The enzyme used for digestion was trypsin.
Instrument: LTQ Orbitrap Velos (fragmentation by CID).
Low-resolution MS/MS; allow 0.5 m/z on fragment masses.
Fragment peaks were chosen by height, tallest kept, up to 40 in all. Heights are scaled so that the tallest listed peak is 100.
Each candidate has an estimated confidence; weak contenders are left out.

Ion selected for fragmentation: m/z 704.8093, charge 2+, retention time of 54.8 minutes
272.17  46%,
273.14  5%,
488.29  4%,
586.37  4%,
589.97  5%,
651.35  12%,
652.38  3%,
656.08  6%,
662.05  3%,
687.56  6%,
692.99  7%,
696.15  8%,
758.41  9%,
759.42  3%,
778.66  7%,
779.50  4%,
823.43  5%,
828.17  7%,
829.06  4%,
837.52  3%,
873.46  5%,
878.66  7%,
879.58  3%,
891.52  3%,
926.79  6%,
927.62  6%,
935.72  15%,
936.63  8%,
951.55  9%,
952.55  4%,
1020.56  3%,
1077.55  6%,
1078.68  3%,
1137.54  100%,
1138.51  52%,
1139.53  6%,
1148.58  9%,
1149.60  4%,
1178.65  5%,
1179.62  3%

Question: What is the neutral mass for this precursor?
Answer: Taking the proton mass 1.00728 off the m/z and then multiplying by 2 gives 1407.604 Da.

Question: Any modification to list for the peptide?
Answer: No.

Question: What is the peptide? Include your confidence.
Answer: PYAGFDGDQADPR
Posterior probability: 99%
Next best: nothing close

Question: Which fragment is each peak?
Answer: 272.17 [y2], 586.37 [y5], 651.35 [b6], 652.38 [b6 isotope], 696.15 [parent-H2O^2], 758.41 [y7], 759.42 [y7 isotope], 823.43 [b8], 873.46 [y8], 951.55 [b9], 952.55 [b9 isotope], 1020.56 [y9], 1077.55 [y10], 1078.68 [y10 isotope], 1137.54 [b11], 1138.51 [b11 isotope], 1148.58 [y11], 1149.60 [y11 isotope]

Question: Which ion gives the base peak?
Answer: m/z 1137.54 represents b11, namely the first 11 residues (PYAGFDGDQAD), charge 1+.

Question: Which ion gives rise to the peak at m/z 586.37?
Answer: The signal at m/z 586.37 is annotated y5: the last 5 residues (QADPR), charge 1+.